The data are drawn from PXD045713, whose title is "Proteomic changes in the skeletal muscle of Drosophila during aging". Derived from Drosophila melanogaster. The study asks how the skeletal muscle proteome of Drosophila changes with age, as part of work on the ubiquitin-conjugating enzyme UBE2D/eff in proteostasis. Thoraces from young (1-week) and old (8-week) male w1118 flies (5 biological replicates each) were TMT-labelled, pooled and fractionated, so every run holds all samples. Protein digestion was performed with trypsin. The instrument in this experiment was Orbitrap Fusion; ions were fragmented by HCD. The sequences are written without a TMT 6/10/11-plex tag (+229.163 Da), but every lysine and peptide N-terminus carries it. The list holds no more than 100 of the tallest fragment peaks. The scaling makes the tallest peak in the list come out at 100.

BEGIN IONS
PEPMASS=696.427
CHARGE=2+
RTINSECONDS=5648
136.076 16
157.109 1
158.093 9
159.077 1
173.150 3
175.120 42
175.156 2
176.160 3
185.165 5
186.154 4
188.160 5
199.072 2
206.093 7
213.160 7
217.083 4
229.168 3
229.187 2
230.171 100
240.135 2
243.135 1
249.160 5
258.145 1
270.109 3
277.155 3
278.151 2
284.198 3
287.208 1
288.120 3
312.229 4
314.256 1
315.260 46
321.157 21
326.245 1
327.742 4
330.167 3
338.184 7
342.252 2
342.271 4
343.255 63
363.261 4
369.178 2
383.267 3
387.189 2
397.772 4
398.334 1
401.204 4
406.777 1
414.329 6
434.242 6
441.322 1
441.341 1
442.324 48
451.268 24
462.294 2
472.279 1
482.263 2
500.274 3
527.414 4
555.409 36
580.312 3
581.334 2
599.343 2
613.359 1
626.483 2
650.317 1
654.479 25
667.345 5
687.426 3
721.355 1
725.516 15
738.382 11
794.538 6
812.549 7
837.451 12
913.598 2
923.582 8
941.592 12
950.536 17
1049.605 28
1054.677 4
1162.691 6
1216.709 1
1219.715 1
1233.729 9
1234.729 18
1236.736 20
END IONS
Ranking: {"IVIVASELYR": "99%"}
Chemical formula: C62[13C]4H111N14[15N]O17; Monoisotopic mass: 1390.8387 Da; Explained intensity: 83%; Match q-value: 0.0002; Neutral mass: 1390.839 Da
Explained peaks:
136.076,imm(Y)
157.109,y1-H2O
158.093,y1-NH3
159.077,internal AS
175.120,y1
185.165,internal VI-CO
199.072,internal SE-H2O
213.160,internal VI
217.083,internal SE
230.171,whole tag
240.135,internal VAS-H2O
243.135,internal EL
249.160,internal LY-CO
258.145,internal VAS
270.109,internal ASE-H2O
277.155,internal LY
284.198,internal IVA
288.120,internal ASE
312.229,internal VIV
315.260,a1
321.157,y2-NH3
330.167,internal SEL
338.184,y2
343.255,b1
383.267,internal VIVA
387.189,internal VASE
401.204,internal ASEL
414.329,a2
434.242,y3-NH3
442.324,b2
451.268,y3
527.414,a3
555.409,b3
580.312,y4
626.483,a4
650.317,y5-NH3
654.479,b4
667.345,y5
687.426,parent-H2O²⁺
721.355,y6-NH3
725.516,b5
738.382,y6
794.538,b6-H2O
812.549,b6
837.451,y7
913.598,a7
923.582,b7-H2O
941.592,b7
950.536,y8
1049.605,y9
1054.677,b8